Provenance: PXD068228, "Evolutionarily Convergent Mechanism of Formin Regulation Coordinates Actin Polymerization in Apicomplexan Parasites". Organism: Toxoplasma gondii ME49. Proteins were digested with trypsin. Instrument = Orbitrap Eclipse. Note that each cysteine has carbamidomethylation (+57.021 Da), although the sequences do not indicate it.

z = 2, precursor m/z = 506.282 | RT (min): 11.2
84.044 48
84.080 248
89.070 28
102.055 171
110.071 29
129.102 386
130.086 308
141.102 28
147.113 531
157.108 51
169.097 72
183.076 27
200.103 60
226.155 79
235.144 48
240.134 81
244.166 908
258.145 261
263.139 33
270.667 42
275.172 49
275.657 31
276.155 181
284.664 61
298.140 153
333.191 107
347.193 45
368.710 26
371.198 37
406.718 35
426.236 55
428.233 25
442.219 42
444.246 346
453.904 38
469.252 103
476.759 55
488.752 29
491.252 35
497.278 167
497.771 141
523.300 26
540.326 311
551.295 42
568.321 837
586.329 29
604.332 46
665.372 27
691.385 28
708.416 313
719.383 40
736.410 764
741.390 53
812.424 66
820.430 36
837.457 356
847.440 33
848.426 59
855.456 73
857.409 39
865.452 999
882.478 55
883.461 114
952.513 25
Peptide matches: {"RPQSVPAEK": "99%"}
Theoretical neutral mass: 1010.5509 Da
Intensity explained: 77%
Cleavages seen: 6 of 8
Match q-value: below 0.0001
Stretches of unproven order: P2-S4
Assignments: 84.044 imm E-H2O; 84.080 imm K-NH3; 102.055 imm E; 129.102 y1-H2O; 130.086 y1-NH3; 141.102 int(PA-CO); 147.113 y1; 169.097 int(PA); 258.145 y2-H2O; 275.657 b5-H2O²⁺; 276.155 y2; 284.664 b5²⁺; 298.140 int(PAE); 333.191 b6²⁺; 347.193 y3; 368.710 b7²⁺; 426.236 y4-H2O; 428.233 y8²⁺; 444.246 y4; 469.252 b4; 497.278 precursor-H2O²⁺; 497.771 precursor-NH3²⁺; 540.326 a5; 551.295 b5-NH3; 568.321 b5; 665.372 b6; 708.416 a7; 719.383 b7-NH3; 736.410 b7; 837.457 a8; 847.440 b8-H2O; 848.426 b8-NH3; 855.456 y8; 865.452 b8